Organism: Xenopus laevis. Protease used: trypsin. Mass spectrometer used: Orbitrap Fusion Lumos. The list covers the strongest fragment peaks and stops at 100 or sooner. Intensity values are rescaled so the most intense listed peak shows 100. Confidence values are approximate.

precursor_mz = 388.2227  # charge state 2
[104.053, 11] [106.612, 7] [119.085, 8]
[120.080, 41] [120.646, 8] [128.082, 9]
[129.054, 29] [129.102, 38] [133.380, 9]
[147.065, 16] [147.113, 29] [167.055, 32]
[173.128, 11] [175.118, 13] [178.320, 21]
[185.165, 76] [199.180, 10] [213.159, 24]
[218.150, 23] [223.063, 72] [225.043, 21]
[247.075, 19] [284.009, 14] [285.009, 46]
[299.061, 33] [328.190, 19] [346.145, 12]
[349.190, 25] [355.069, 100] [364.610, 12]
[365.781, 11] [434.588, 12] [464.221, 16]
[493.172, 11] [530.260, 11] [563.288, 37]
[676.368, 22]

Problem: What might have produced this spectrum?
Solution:
- VLVDMAK - 85%
- VLDMVAK - 15%
The fragments do not clearly separate these candidates.

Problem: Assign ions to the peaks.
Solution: {"104.053": "immonium M", "129.102": "y1-H2O", "147.113": "y1", "185.165": "a2", "213.159": "b2", "218.150": "y2", "346.145": "int VDM", "349.190": "y3", "464.221": "y4", "563.288": "y5", "676.368": "y6"}

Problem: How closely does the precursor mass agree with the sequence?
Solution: Theory gives m/z 388.2228; the error is then -0.1 ppm.